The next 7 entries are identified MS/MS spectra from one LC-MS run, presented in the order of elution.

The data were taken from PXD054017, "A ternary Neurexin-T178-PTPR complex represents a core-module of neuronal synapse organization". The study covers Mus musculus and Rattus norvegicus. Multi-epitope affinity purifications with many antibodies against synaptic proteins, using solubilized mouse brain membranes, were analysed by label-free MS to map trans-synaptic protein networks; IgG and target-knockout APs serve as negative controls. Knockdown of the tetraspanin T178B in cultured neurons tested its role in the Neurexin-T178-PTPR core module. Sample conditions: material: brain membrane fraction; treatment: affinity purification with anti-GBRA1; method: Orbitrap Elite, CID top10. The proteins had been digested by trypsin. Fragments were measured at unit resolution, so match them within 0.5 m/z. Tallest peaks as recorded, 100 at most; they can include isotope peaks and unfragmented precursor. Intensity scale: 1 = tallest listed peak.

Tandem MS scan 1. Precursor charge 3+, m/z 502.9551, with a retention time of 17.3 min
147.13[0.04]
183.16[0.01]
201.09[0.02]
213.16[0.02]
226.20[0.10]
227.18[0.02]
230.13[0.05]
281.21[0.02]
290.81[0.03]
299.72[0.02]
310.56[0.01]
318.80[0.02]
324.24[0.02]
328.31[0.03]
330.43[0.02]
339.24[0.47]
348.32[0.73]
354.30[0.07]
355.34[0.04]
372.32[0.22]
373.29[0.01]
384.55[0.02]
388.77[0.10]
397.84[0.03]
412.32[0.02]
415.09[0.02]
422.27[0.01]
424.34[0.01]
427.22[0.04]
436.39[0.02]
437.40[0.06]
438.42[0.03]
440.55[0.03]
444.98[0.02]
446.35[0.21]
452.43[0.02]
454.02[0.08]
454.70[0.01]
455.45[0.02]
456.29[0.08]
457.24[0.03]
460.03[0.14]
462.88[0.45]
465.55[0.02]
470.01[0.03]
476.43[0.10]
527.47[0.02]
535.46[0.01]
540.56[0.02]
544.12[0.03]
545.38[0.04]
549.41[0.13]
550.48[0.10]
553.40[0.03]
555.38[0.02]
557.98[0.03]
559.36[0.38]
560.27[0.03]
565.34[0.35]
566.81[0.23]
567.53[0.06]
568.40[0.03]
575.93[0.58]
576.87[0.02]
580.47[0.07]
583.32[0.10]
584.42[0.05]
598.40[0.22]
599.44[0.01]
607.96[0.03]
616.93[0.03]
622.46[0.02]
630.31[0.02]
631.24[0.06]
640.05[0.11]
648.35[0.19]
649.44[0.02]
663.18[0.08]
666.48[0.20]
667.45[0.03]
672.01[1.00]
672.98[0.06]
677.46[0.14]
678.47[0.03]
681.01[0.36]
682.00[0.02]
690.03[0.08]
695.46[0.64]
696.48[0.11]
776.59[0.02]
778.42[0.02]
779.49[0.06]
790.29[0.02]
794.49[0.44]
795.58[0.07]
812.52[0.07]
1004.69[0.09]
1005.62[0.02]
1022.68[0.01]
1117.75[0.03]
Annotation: 147.13 = y1, 372.32 = y3, 598.40 = y5, 695.46 = y6, 348.32 = y6++, 412.32 = y7++, 462.88 = y8++, 575.93 = y10++, 640.05 = y11++, 460.03 = y12+++, 583.32 = b5, 812.52 = b7, 455.45 = b8++, 616.93 = b11++, 681.01 = b12++, 354.30 = y3-H2O, 580.47 = y5-H2O, 677.46 = y6-H2O, 566.81 = y10-H2O++, 436.39 = b4-H2O, 565.34 = b5-H2O, 666.48 = b6-H2O, 794.49 = b7-H2O, 446.35 = b8-H2O++, 559.36 = b10-H2O++, 672.01 = b12-H2O++, 201.09 = a2, 339.24 = b3-H2O or y6-H2O++, 373.29 = y3 isotope, 584.42 = b5 isotope, 599.44 = y5 isotope, 667.45 = b6-H2O isotope, 678.47 = y6-H2O isotope, 696.48 = y6 isotope, 795.58 = b7-H2O isotope
Best hit: EVKPETKPPEPKK [0.99]

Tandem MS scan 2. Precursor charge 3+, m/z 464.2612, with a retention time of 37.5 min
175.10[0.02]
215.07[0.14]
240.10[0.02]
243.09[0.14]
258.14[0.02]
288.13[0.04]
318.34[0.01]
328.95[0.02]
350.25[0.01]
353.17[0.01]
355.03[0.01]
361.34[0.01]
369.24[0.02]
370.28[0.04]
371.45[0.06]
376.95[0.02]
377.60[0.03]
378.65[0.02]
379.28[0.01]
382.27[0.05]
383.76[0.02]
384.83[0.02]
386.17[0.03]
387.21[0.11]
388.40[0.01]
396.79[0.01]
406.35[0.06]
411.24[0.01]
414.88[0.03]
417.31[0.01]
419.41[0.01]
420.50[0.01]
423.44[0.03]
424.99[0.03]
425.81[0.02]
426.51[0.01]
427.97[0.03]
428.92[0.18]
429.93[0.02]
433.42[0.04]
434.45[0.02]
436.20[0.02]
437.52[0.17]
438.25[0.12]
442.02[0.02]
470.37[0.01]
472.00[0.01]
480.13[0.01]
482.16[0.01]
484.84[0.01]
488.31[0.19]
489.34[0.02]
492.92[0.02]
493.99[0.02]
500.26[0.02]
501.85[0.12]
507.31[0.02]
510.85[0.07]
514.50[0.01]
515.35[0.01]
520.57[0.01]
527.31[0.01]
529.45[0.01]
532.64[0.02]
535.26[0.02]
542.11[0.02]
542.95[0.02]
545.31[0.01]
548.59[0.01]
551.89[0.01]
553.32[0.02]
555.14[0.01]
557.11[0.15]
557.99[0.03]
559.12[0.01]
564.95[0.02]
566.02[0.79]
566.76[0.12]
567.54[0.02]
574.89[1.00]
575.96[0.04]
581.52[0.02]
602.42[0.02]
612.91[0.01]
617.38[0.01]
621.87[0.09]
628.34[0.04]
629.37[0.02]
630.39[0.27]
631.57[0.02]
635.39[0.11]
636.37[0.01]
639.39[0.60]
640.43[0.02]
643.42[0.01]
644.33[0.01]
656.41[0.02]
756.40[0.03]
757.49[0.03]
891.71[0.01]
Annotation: 288.13 = y2, 387.21 = y3, 488.31 = y4, 635.39 = y5, 382.27 = y6++, 510.85 = y8++, 574.89 = y9++, 639.39 = y10++, 243.09 = b2, 500.26 = b4, 628.34 = b5, 756.40 = b6, 437.52 = y7-H2O++, 501.85 = y8-H2O++, 566.02 = y9-H2O++, 630.39 = y10-H2O++, 215.07 = a2, 388.40 = y3 isotope, 489.34 = y4 isotope, 629.37 = b5 isotope, 636.37 = y5 isotope
Best hit: IEQEQKFTVIR [0.99]

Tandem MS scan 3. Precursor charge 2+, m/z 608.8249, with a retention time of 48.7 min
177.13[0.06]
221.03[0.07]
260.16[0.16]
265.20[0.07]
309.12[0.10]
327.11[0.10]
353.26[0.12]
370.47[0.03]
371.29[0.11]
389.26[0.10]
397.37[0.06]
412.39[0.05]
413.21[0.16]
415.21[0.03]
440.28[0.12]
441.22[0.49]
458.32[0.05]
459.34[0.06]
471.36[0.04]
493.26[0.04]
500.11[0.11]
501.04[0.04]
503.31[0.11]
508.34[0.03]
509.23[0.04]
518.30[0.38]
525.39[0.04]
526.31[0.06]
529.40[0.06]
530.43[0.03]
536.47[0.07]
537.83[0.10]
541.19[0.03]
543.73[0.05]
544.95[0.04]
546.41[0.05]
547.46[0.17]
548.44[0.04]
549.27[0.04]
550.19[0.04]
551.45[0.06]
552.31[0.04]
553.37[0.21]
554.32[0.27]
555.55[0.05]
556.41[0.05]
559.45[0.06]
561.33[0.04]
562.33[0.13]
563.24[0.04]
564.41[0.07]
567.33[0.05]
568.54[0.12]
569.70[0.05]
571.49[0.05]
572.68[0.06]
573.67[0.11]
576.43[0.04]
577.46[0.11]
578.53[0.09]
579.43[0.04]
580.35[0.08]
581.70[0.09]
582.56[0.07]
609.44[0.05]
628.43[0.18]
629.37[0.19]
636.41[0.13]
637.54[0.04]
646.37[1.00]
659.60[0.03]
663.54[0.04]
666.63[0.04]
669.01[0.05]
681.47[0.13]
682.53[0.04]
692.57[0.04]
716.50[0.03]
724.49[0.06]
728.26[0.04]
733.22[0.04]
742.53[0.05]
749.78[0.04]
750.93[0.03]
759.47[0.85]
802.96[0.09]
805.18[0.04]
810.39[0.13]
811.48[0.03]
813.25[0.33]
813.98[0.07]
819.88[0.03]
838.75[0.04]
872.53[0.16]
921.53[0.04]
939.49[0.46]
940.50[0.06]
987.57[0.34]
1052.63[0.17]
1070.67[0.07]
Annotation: 260.16 = y2, 389.26 = y3, 518.30 = y4, 646.37 = y5, 759.47 = y6, 872.53 = y7, 987.57 = y8, 458.32 = b4, 628.43 = y5-H2O, 629.37 = y5-NH3, 327.11 = b3-H2O, 440.28 = b4-H2O, 441.22 = b4-NH3, 553.37 = b5-H2O, 554.32 = b5-NH3, 681.47 = b6-H2O, 810.39 = b7-H2O, 939.49 = b8-H2O, 1052.63 = b9-H2O, 371.29 = y3-H2O or y6-H2O++, 682.53 = b6-H2O isotope
Best hit: QTDLLQEELK [0.99]

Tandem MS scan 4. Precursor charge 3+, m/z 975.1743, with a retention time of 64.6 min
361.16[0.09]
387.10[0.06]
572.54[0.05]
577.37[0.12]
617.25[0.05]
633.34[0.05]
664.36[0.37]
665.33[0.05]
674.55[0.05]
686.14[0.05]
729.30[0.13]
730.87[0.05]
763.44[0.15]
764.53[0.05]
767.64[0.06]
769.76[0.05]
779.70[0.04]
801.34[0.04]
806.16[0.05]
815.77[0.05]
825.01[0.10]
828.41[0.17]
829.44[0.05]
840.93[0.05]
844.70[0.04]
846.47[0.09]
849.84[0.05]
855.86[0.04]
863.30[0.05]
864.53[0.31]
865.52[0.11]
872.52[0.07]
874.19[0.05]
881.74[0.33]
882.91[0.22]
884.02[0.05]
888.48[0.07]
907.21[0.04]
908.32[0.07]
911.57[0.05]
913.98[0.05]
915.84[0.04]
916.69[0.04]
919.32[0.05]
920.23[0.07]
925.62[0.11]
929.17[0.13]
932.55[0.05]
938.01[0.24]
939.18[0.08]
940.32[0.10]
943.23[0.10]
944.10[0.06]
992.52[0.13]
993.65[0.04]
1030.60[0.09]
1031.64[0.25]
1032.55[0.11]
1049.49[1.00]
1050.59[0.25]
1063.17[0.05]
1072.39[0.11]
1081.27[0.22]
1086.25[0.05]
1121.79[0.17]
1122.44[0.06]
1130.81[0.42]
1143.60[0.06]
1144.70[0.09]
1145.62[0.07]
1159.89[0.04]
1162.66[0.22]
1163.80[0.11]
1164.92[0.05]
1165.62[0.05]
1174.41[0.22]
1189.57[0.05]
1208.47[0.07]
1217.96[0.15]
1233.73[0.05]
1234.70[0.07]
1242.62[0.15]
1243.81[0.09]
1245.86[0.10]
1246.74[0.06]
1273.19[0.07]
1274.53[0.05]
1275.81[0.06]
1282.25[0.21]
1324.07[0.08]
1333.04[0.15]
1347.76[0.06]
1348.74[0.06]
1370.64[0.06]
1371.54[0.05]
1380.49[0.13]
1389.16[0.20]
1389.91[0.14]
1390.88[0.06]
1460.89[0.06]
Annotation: 361.16 = y3, 577.37 = y5, 664.36 = y6, 763.44 = y7, 864.53 = y8, 992.52 = y9, 1049.49 = y10, 1162.66 = y11, 1275.81 = y12, 1143.60 = b11, 1242.62 = b12, 1370.64 = b13, 825.01 = b15++, 881.74 = b16++, 938.01 = b17++, 1081.27 = b20++, 1130.81 = b21++, 1174.41 = b22++, 1217.96 = b23++, 1282.25 = b24++, 1333.04 = b25++, 1389.16 = b26++, 846.47 = y8-H2O, 1031.64 = y10-H2O, 1144.70 = y11-H2O, 929.17 = b17-H2O++, 1121.79 = b21-H2O++, 828.41 = a8, 1030.60 = b10 or b19++, 665.33 = y6 isotope, 764.53 = y7 isotope, 865.52 = y8 isotope, 993.65 = y9 isotope, 1050.59 = y10 isotope, 1163.80 = y11 isotope, 1243.81 = b12 isotope, 1371.54 = b13 isotope
Best hit: SVEVPKESSSLVQYDLIGQTVSSETIK [0.99]

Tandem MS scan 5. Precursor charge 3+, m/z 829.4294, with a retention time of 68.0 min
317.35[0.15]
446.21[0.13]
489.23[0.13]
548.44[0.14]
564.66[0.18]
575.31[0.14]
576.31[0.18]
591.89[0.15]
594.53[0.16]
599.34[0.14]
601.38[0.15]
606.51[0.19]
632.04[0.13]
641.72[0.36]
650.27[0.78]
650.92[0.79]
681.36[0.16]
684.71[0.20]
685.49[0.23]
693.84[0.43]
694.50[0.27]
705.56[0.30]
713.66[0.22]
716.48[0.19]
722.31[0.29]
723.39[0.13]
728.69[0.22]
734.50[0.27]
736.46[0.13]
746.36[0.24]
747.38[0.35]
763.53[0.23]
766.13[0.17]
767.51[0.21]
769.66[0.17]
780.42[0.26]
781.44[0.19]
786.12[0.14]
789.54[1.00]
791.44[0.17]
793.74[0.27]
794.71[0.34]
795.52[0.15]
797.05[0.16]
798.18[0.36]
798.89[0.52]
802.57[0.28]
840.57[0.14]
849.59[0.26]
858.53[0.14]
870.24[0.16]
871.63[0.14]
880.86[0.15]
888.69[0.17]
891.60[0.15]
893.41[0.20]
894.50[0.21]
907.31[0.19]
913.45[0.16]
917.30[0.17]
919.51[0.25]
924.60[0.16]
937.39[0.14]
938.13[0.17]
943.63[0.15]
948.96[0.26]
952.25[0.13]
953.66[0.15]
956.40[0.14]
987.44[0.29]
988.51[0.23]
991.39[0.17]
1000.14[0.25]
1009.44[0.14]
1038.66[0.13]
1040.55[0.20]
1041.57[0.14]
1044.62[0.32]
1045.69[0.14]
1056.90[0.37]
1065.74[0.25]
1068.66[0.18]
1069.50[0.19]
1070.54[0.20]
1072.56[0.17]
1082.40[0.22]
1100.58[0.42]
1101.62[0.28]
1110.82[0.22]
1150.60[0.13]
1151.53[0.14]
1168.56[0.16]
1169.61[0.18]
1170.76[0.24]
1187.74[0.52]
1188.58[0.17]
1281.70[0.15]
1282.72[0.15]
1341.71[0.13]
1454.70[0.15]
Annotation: 601.38 = y5, 716.48 = y6, 1044.62 = y9, 650.27 = y12++, 693.84 = y13++, 849.59 = y16++, 907.31 = y17++, 789.54 = b7, 1100.58 = b10, 1187.74 = b11, 594.53 = b11++, 1341.71 = b13, 1000.14 = b19++, 1056.90 = b20++, 1170.76 = b22++, 943.63 = y8 or b18++, 1045.69 = y9 isotope, 1101.62 = b10 isotope, 1188.58 = b11 isotope
Best hit: MVITQTDPDVSPGTTNLDIIDLK [0.90]

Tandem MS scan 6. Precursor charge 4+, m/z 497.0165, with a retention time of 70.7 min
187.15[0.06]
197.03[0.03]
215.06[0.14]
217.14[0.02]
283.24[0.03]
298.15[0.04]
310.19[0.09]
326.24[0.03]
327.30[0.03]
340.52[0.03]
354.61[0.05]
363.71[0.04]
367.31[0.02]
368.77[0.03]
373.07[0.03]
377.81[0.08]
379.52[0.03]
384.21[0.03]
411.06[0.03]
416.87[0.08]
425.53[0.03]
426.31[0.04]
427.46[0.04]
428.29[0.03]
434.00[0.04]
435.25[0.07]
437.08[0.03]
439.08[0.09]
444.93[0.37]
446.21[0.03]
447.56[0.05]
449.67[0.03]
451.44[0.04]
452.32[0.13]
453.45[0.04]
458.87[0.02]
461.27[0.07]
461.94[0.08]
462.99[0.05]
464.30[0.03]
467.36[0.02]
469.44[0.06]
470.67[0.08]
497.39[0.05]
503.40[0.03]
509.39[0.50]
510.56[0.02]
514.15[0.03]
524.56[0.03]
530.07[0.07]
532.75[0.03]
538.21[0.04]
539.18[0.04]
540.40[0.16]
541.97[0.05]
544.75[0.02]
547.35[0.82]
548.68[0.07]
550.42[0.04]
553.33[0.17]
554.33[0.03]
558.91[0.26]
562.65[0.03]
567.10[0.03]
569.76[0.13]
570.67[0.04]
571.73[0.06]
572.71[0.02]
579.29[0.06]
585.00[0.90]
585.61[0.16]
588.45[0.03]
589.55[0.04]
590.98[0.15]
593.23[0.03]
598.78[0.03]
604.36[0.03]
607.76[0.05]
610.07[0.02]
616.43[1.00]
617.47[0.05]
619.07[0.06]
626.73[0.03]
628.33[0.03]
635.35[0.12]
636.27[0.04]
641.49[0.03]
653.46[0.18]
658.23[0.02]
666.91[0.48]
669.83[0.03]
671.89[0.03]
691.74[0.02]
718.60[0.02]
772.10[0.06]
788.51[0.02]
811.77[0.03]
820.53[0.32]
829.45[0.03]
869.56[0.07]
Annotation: 604.36 = y4, 416.87 = y6++, 452.32 = y7++, 509.39 = y8++, 558.91 = y9++, 616.43 = y10++, 666.91 = y11++, 444.93 = y11+++, 553.33 = y14+++, 215.06 = b2, 540.40 = b5, 653.46 = b6, 377.81 = b7++, 869.56 = b8, 820.53 = y14-H2O++, 310.19 = b3-H2O, 635.35 = b6-H2O, 636.27 = b6-H2O isotope
Best hit: ITIPDLTDVNAIDRWSR [0.99]

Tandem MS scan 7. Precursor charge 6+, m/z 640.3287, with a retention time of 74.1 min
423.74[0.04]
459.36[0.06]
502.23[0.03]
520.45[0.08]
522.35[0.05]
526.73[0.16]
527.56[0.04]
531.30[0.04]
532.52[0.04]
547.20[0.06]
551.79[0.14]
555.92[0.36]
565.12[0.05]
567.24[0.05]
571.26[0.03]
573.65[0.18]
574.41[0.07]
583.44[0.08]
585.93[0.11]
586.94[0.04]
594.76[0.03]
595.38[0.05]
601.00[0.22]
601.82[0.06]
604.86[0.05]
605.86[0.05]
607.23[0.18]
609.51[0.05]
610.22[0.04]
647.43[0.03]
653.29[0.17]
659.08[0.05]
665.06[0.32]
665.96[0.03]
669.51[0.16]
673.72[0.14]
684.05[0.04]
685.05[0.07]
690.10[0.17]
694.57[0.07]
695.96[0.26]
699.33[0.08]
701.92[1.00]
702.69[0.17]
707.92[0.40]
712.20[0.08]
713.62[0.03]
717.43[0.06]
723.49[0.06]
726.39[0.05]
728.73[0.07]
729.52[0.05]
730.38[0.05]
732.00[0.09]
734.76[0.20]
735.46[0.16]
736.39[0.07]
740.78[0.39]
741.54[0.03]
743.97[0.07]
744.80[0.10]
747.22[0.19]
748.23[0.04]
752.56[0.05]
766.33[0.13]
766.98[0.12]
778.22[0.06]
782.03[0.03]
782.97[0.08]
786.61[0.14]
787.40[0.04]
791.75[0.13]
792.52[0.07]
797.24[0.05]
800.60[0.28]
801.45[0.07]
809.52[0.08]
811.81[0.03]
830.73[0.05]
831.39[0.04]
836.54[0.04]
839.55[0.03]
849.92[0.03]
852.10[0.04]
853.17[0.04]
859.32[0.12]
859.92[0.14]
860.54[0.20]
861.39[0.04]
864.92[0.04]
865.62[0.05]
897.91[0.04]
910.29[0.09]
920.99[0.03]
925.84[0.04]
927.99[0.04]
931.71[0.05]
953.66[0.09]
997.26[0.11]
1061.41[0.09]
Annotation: 585.93 = y9++, 953.66 = y16++, 997.26 = y17++, 665.06 = y17+++, 1061.41 = y18++, 707.92 = y18+++, 740.78 = y19+++, 747.22 = b6, 860.54 = b7, 748.23 = b6 isotope, 861.39 = b7 isotope
Best hit: LNQYDLLGQTVDSGIVQSSTGEYVVMTTHFHLKR [0.99]